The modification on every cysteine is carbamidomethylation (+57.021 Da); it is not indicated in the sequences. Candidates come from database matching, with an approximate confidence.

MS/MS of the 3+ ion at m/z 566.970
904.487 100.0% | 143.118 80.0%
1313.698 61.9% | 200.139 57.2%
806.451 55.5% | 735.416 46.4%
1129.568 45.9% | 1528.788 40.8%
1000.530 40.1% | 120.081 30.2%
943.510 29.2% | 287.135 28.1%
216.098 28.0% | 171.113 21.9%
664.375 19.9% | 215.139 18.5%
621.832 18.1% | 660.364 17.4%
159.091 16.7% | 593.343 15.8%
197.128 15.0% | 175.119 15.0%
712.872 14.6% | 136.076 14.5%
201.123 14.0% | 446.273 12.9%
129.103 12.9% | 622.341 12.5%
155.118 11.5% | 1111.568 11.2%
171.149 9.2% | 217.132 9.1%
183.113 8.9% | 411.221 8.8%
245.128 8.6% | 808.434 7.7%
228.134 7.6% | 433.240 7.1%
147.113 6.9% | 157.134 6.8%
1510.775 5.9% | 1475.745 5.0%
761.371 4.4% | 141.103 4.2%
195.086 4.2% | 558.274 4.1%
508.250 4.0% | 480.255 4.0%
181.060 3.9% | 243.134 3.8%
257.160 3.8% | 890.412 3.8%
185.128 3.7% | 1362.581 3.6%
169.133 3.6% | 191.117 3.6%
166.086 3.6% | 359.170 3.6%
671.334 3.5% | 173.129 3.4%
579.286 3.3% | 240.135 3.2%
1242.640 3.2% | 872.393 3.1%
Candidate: GISQAIEGHAAAFGTLR
Confidence in the match: 0.99
Mods: none
Elemental formula: C74H119N23O23
Calculated mass: 1697.8849 Da
Matched intensity: 65%
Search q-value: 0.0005
From protein: Clathrin heavy chain (SMACR_05963, A0A8S8ZQY1)
Location: 194-210
Protein's organism: Sordaria macrospora
Neutral mass: 1697.888 Da
Explained peaks: {"175.119": "y1", "446.273": "y4", "593.343": "y5", "664.375": "y6", "735.416": "y7", "806.451": "y8", "943.510": "y9", "1000.530": "y10", "1129.568": "y11", "621.832": "y12^2", "1313.698": "y13", "1528.788": "y15", "171.113": "b2", "1111.568": "y11-H2O", "712.872": "y14-NH3^2", "1510.775": "y15-H2O", "240.135": "b3-H2O", "143.118": "a2", "157.134": "AI-CO internal", "173.129": "IS-CO internal", "183.113": "IS-H2O internal", "185.128": "AI internal", "195.086": "GH internal", "197.128": "TL-H2O internal", "201.123": "IS internal", "215.139": "TL internal", "216.098": "SQ internal", "243.134": "IE internal", "287.135": "SQA internal", "120.081": "immonium F"}

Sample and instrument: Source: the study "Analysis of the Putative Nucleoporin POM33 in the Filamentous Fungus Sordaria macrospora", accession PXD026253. Taxonomy: Sordaria macrospora. The sample: material: mycelium; medium: biomalt maize medium (BMM), liquid; time: 3 days growth; extract: anti-TagRFP-T pulldown, in-gel tryptic digest. Digest: trypsin. Spectra from Q Exactive HF. Multiply charged fragments may be listed at their singly charged m/z, since the data were charge-deconvoluted.